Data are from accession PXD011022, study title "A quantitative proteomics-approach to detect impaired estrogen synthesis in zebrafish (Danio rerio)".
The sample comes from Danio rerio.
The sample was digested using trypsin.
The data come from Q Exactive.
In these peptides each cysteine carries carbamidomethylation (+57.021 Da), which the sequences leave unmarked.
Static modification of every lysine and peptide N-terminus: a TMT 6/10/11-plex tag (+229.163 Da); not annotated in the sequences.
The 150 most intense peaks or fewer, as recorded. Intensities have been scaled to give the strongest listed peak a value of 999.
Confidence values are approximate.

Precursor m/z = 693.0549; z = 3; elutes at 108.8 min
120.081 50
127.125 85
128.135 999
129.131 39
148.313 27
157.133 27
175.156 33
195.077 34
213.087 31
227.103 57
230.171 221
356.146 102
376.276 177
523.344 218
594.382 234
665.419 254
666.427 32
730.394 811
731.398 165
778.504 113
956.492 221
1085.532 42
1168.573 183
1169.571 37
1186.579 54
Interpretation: LNGTDPEETILAAFK
Conf.: firm, 99%
Could also be: none found
Error: -3.8 ppm
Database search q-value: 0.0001
Taxon: Danio rerio
Residues whose order the peaks leave open: L1-D5, P6-E7
Fragment annotation:
mz,ion
376.28,y1
523.34,y2
594.38,y3
665.42,y4
778.50,y5
730.39,b5
956.49,b7
1085.53,b8
1186.58,b9
1168.57,b9-H2O
213.09,int(DP)
227.10,int(PE)
356.15,int(PEE)
120.08,imm(F)
230.17,intact tag
127.13,reporter ion
128.14,reporter ion
129.13,reporter ion
666.43,y4 isotope
731.40,b5 isotope
1169.57,b9-H2O isotope